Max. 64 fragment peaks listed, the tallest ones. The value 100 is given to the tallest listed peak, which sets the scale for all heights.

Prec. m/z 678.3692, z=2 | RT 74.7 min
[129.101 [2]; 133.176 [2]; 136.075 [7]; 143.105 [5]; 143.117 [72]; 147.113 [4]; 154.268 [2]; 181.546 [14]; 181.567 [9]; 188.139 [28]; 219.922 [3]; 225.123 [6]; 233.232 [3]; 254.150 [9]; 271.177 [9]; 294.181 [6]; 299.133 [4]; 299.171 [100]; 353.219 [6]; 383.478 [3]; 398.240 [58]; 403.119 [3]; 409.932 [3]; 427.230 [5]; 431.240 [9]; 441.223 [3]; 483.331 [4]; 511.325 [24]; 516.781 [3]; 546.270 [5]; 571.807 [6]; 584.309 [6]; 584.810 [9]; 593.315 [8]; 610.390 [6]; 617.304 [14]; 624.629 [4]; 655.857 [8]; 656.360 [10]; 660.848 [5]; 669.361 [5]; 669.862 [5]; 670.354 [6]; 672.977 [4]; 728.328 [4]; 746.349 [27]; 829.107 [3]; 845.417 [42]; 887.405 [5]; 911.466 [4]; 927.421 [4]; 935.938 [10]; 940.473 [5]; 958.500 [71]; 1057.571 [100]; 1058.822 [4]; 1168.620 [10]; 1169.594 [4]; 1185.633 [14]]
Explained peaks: y1-H2O = 129.101, a1 = 143.117, y1 = 147.113, a2 = 271.177, y2 = 294.181, b2 = 299.171, b3 = 398.240, y3 = 431.240, a4 = 483.331, b4 = 511.325, y4 = 546.270, y10-H2O^2+ = 584.309, y10-NH3^2+ = 584.810, y10^2+ = 593.315, b5 = 610.390, y5 = 617.304, precursor-H2O^2+ = 669.361, precursor-NH3^2+ = 669.862, y6 = 746.349, y7 = 845.417, y8 = 958.500, y9 = 1057.571, y10 = 1185.633
Proposed peptides:
1. [Carbamidomethyl]-IQVLVEADHFK 90%
Elemental formula: C62H98N16O18
Precursor mass error: -0.5 ppm
Share of listed intensity explained: 74%
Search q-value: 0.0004
Protein's organism: Mus musculus
Precursor neutral mass: 1354.724 Da
Order not fixed by the main ion series: none

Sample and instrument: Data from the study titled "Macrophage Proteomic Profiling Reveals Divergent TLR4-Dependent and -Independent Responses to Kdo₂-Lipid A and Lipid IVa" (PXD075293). The material is from Mus musculus. Immortalized mouse bone-marrow-derived macrophages were stimulated with hexa-acylated Kdo2-lipid A or tetra-acylated lipid IVa extracellularly, by transfection, or by Pam3CSK4 priming followed by transfection (non-canonical inflammasome stimulation), and profiled by label-free proteomics. These runs are a pilot comparing acyloxyacyl hydrolase (AOAH) knockout and wild-type macrophages under double stimulation with Kdo2-lipid A. Protease: trypsin. Acquired on LTQ Orbitrap Elite with HCD.